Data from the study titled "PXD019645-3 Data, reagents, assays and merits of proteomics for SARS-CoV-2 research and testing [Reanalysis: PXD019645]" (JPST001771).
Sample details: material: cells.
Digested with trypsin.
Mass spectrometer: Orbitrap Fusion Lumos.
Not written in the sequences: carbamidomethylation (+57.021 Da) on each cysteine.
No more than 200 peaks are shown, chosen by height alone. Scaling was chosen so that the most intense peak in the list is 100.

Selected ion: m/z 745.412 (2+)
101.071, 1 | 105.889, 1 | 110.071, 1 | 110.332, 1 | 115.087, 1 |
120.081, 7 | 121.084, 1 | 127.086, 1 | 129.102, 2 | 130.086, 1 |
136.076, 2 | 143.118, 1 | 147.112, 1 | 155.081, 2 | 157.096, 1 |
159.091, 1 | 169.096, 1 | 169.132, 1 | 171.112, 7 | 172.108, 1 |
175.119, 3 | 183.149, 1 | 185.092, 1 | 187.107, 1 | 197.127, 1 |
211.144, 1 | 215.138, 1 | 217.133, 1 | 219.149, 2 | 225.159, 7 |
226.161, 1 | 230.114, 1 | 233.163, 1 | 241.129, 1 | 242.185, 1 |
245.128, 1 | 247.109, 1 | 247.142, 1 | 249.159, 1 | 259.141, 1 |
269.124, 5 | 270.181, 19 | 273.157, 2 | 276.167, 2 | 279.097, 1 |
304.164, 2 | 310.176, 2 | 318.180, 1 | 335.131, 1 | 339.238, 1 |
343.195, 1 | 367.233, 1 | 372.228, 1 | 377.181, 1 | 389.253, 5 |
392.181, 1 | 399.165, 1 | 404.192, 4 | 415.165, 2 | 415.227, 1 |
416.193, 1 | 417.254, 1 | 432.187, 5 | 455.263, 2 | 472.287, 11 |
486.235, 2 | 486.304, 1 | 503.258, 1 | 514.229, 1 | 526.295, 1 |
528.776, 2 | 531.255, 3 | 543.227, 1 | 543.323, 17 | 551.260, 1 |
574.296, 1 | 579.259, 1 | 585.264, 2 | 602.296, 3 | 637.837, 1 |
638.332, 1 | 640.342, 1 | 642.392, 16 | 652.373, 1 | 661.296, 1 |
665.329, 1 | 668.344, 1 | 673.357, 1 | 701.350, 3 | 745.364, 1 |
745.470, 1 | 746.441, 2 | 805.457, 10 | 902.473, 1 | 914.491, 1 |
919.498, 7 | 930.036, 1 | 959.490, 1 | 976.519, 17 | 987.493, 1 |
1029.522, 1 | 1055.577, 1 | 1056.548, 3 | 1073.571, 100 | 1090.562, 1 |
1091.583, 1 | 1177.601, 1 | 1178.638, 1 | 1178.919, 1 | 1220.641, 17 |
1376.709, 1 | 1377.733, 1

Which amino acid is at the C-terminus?
Arginine (R)

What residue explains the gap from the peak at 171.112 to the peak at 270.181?
Subtraction gives 99.069, which matches the residue mass of valine (V) (99.068).

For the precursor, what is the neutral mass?
1488.809 Da [(m/z − 1.00728) × 2].

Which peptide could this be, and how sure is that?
{"IGVFPGNYVAPVTR": "very high"}

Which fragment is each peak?
y1 = 175.119; y2 = 276.167; y4 = 472.287; y5 = 543.323; y6 = 642.392; y7 = 805.457; y8 = 919.498; y9 = 976.519; y10 = 1073.571; y11 = 1220.641; b2 = 171.112; b3 = 270.181; y2-NH3 = 259.141; y4-NH3 = 455.263; y5-NH3 = 526.295; y8-NH3 = 902.473; y9-NH3 = 959.490; y10-NH3 = 1056.548; y10-NH3++ = 528.776; b7-NH3 = 668.344; a2 = 143.118; a3 = 242.185; int. PG-CO = 127.086; int. GV-CO = 129.102; int. PG = 155.081; int. GV = 157.096; int. AP = 169.096; int. PV-CO = 169.132; int. PV = 197.127; int. FP-CO = 217.133; int. VF-CO = 219.149; int. FP = 245.128; int. VF = 247.142; int. PGN = 269.124; int. GVF = 304.164; int. VAPV = 367.233; int. NYV = 377.181; int. FPGN = 416.193; int. PGNY = 432.187; int. PGNYV = 531.255; int. PGNYVA = 602.296; immonium F = 120.081; immonium Y = 136.076; immonium F isotope = 121.084